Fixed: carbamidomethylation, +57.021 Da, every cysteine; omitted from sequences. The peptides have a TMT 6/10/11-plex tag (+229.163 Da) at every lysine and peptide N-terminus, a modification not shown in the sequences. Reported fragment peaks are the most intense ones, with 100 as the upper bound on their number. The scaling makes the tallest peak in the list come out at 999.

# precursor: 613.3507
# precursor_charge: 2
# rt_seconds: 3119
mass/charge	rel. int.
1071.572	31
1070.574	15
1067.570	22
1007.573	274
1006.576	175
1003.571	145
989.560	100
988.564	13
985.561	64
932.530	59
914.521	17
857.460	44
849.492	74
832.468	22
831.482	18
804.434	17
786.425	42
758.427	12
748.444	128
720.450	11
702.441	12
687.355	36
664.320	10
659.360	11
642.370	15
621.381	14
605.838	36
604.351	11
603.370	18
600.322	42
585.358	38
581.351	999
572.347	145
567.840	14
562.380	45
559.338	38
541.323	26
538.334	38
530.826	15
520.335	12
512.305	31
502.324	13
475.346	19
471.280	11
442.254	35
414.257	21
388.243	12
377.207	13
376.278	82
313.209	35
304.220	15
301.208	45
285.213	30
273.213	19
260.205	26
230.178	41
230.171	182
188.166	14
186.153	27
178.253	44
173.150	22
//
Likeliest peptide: M(ox)TGESVK
Certainty: 0.90
Calculated mass: 1224.6790 Da
Explained intensity: 49%
Protein match: Extracellular solute-binding protein family 5 (Dhaf_0337, B8G0Y5)
Protein's organism: Desulfitobacterium hafniense
Measured neutral mass: 1224.687 Da
Residues the ladder does not order: G3-E4
Annotated peaks: 376.278 y1, 475.346 y2, 562.380 y3, 748.444 y5, 849.492 y6, 377.207 b1, 664.320 b4, 831.482 y6-18, 832.468 y6-17, 414.257 b2-64, 471.280 b3-64, 600.322 b4-64, 687.355 b5-64, 786.425 b6-64, 581.351 parent-64^2+, 230.171 whole tag

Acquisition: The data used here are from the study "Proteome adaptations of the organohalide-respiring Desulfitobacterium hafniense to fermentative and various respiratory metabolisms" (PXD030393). Origin (species): Desulfitobacterium hafniense DCB-2. The proteins underwent trypsin digestion. The measurements used Orbitrap Fusion Lumos as the mass spectrometer and HCD for fragmentation.